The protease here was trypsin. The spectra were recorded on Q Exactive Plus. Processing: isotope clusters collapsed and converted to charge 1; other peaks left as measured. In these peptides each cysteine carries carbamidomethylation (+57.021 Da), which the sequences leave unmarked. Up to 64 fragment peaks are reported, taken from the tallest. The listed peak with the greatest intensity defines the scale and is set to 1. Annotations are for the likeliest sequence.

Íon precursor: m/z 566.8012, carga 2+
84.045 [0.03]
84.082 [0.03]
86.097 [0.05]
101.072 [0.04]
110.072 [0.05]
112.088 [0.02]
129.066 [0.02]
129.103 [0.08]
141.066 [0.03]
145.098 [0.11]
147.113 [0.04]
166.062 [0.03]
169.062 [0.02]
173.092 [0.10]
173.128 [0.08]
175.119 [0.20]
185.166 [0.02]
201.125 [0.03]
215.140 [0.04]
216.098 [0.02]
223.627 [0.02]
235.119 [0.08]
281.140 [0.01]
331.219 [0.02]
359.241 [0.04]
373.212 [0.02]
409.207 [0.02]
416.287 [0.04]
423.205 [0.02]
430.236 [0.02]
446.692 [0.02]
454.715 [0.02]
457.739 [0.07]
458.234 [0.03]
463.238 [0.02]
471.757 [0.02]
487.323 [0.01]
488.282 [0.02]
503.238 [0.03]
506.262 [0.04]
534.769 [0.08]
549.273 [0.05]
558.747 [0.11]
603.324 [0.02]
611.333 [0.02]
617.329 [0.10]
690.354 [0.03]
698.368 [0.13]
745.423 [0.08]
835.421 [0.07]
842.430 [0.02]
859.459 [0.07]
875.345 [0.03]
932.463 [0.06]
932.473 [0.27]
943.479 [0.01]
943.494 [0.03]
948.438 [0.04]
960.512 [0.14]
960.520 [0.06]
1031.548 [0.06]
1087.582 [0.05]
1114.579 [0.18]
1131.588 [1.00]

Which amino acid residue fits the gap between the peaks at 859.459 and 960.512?
The match is threonine (T): gap 101.053, residue mass 101.048.

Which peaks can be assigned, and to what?
y1 at 175.119 | y3 at 359.241 | y4 at 488.282 | y5 at 617.329 | y6 at 745.423 | y6++ at 373.212 | y7 at 859.459 | y7++ at 430.236 | y8 at 960.512 | y9 at 1031.548 | b2 at 173.092 | b8++ at 423.205 | y7-NH3 at 842.430 | y8-NH3 at 943.479 | y8-H2O++ at 471.757 | a2 at 145.098 | Imm-E-H2O at 84.045 | Imm-K-NH3 at 84.082 | Imm-L/I at 86.097 | Imm-R-NH3 at 112.088

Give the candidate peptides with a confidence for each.
TATNKEEAIR
Est. probability: 99%
Other possibilities: n/a

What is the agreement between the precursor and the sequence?
Computed m/z 566.8015, giving -0.5 ppm error.

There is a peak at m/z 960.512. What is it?
The ion at m/z 960.512 is y8, corresponding to the last 8 residues (TNKEEAIR), charge 1+.

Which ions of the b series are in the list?
b2 and b8.

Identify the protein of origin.
PTS system mannitol-specific EIICBA component (HWQ14_05960, A0A7H8UBJ2), residues 506 to 515; the same sequence is also encoded elsewhere (other genes: 1).